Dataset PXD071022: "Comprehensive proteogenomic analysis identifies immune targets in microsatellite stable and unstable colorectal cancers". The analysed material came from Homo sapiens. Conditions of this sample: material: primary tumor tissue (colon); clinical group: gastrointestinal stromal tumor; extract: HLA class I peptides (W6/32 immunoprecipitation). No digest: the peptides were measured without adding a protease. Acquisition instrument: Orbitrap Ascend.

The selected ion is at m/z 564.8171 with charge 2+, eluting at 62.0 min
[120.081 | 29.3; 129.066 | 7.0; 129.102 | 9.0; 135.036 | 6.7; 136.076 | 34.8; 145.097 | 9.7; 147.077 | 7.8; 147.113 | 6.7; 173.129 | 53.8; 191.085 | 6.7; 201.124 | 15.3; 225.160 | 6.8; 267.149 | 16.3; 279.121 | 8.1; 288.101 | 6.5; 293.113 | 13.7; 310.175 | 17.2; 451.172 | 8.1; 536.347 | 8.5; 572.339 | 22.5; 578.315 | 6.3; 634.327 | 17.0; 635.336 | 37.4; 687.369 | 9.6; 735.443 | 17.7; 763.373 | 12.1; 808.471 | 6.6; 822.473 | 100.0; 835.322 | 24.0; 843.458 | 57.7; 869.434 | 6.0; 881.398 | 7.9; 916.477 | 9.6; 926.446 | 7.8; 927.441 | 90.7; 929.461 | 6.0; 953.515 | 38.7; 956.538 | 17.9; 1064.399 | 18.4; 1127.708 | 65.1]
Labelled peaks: 147.11 -> y1 +K; 572.34 -> y6; 687.37 -> y7 +D; 843.46 -> y9 +GV; 956.54 -> y10 +I; 129.10 -> y1-H2O; 145.10 -> a2
Top candidate: ATIGVDPLASGK
Confidence in the match: 0.90
Next best: none in contention
Molecular formula: C49H85N13O17
Error: +0.9 ppm
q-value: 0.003
Source protein: Vacuolar-sorting protein SNF8 (SNF8, Q96H20)
Residues: 73-84
Taxon: Homo sapiens
Precursor neutral mass: 1127.620 Da
Residues whose order the peaks leave open: A1-T2, G4-V5, P7-G11
Likely also present: SSMSAQLLYK, charge 2, m/z 564.29; its peaks: 310.18 -> y2; 536.35 -> y4; 735.44 -> y6; 822.47 -> y7; 953.52 -> y8